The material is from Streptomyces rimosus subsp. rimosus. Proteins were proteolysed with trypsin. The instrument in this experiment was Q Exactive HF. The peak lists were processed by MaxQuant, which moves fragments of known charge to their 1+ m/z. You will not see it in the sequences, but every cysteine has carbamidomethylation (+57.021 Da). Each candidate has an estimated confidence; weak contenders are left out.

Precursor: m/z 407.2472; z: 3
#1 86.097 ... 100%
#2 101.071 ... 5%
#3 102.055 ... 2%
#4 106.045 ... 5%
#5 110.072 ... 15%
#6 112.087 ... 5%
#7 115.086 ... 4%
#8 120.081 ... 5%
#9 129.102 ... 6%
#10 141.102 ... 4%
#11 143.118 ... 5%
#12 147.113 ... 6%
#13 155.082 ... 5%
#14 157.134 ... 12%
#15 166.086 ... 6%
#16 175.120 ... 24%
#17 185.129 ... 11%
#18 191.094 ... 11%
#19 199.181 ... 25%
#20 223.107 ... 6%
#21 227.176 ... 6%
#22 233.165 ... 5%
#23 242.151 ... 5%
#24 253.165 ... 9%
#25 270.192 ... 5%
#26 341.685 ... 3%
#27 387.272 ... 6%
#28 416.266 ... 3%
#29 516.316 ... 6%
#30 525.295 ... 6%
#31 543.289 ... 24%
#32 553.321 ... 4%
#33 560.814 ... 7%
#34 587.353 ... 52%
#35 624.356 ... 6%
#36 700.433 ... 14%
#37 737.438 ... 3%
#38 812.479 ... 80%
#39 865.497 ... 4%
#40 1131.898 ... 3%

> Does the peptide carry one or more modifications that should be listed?
None.

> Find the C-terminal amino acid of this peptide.
Arginine (R).

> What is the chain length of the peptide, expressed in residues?
It has 11 residues.

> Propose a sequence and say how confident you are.
IAGIQIAHLQR 99%

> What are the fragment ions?
- 175.120: y1 +R
- 416.266: y3 +LQ
- 553.321: y4 +H
- 624.356: y5 +A
- 737.438: y6 +I
- 865.497: y7 +Q
- 185.129: b2 +IA
- 242.151: b3 +G
- 157.134: a2
- 86.097: Imm-L/I
- 101.071: Imm-Q
- 110.072: Imm-H
- 112.087: Imm-R-NH3

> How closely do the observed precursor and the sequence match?
The m/z should be 407.2472 in theory, so the error is +0.1 ppm.

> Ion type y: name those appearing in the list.
y1, y3, y4, y5, y6 and y7.